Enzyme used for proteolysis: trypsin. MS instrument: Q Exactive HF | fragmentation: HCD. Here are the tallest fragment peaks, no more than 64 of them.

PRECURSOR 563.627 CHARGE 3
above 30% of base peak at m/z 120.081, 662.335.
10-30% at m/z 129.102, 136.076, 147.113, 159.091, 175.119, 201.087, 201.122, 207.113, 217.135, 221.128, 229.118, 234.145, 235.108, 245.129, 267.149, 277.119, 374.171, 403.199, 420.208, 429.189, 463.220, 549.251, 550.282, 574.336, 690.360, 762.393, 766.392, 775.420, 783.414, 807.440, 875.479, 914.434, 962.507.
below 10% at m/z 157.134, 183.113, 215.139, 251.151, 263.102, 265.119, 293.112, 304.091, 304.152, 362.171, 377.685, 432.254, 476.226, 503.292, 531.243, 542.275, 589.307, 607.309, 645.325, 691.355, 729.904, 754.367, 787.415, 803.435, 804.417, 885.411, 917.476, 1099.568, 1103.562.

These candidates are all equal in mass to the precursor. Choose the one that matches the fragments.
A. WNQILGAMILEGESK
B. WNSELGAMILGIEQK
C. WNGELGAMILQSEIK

Best fit: A

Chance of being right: 99%
What each peak is:
y1-H2O+: 129.102
y1+: 147.113
immonium W: 159.091
y2+: 234.145
y4+: 420.208
b3+: 429.189
y5-H2O+: 531.243
b4+: 542.275
y5+: 549.251
y6+: 662.335
b7-NH3+: 766.392
y7+: 775.420
b7+: 783.414
Probably co-isolated: IDFVLHSIGMSVNVR (3+, m/z 562.97): y1+ 175.119, b2+ 229.118, y7+ 762.393, y8+ 875.479, y9+ 962.507, y10+ 1099.568